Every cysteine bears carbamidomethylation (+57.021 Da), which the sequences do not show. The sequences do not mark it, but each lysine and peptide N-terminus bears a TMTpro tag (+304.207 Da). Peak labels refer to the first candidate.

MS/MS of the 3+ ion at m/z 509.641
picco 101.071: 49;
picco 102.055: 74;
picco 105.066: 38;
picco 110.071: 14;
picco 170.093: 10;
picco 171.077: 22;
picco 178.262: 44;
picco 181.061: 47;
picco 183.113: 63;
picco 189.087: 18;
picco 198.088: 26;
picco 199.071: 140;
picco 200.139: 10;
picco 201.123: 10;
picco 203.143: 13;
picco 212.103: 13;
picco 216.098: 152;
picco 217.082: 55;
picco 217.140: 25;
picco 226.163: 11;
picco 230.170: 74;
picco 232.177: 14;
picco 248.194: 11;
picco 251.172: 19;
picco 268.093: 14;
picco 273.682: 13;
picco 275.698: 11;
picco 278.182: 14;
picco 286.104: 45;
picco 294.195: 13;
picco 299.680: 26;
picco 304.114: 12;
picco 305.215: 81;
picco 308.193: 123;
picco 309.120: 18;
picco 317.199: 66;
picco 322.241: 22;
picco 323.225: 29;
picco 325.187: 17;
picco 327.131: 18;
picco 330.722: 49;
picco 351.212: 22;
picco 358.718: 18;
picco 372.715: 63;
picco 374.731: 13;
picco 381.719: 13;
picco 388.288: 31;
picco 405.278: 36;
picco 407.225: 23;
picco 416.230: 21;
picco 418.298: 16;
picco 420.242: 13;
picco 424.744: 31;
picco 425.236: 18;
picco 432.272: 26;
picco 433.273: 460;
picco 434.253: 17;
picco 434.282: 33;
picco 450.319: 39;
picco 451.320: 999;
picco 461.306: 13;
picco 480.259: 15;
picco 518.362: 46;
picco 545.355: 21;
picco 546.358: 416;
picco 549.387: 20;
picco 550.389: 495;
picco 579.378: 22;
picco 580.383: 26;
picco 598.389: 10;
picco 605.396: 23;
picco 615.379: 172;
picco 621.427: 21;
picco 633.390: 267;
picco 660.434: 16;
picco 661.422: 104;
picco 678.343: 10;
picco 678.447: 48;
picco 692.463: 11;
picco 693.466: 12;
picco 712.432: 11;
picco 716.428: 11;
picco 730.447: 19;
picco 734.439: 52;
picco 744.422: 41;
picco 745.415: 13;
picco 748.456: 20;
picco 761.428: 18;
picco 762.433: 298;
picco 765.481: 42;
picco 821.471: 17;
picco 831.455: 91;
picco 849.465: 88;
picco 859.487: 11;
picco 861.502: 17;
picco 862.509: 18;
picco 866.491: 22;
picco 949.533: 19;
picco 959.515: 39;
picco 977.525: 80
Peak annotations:
- y1, 451.320
- y1++, 226.163
- y2, 550.389
- y2++, 275.698
- y3, 678.447
- y4, 765.481
- b1, 433.273
- b2, 546.358
- b3, 633.390
- b4, 762.433
- b5, 849.465
- b6, 977.525
- y3-H2O, 660.434
- y3-NH3, 661.422
- y4-NH3, 748.456
- y4-NH3++, 374.731
- b3-H2O, 615.379
- b4-H2O, 744.422
- b5-H2O, 831.455
- b6-H2O, 959.515
- a1, 405.278
- a2, 518.362
- a3, 605.396
- a4, 734.439
- a5, 821.471
- a6, 949.533
- LS-H2O internal, 183.113
- SE-CO internal, 189.087
- SQ-H2O internal, 198.088
- SE-H2O internal, 199.071
- LS internal, 201.123
- SQ internal, 216.098
- SE internal, 217.082
- SES-H2O internal, 286.104
- SES internal, 304.114
- Imm-Q, 101.071
- Imm-E, 102.055
- cleaved tag, 305.215
Peptide candidates:
1. QLSESQVK - very strong
Mods: only the fixed ones; Elemental formula: C54[13C]14H117N13[15N]4O21; Calculated monoisotopic mass: 1525.8961 Da; Share of listed intensity explained: 76%; Backbone bonds with an ion: 7 of 7; Organism: Mus musculus; Measured neutral mass: 1525.901 Da; Order not shown by the fragments: none

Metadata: Derived from Mus musculus. Conditions of this sample: material: heart. Proteolytic enzyme: trypsin. The fragmentation method was HCD, and the measurements were made on Orbitrap Fusion Lumos.